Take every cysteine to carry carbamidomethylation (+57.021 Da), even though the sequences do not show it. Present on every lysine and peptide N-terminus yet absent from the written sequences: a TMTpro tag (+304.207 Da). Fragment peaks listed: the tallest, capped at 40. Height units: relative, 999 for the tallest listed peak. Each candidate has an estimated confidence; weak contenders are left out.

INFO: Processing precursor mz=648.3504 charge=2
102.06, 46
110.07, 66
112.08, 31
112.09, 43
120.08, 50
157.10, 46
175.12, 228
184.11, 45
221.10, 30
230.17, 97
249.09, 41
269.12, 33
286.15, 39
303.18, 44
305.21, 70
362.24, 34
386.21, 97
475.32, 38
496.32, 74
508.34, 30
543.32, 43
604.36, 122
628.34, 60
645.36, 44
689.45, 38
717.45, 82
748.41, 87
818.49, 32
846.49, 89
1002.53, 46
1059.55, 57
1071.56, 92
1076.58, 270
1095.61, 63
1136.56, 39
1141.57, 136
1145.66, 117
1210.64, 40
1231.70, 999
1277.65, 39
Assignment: GLEIEM(+15.99)QR
Match confidence: 0.99
Formula: C48[13C]7H95N13[15N]2O18S
Mass error: -1.0 ppm
Intensity explained: 29%
Cleavages seen: 7 of 7
Observed mass: 1294.686 Da
Order not shown by the fragments: none
Peak labels: y1 (175.12), y2 (303.18), b1 (362.24), b2 (475.32), b3 (604.36), b4 (717.45), b5 (846.49), y2-17 (286.15), y3-64 (386.21), y5-64 (628.34), a4 (689.45), a5 (818.49), imm E (102.06), imm R-17 (112.09), intact tag (305.21)

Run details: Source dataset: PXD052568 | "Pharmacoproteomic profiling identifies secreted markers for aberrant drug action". Species of origin: Homo sapiens. Secretome or cell samples prepared by SP3 with trypsin/LysC digestion, TMT or TMTpro labelling, and high-pH reversed-phase fractionation. Nano-LC C18 (50 cm) separation, data-dependent HCD on Q Exactive or Orbitrap Fusion Lumos. Sample conditions: strain: HepaRG. The protease here was trypsin.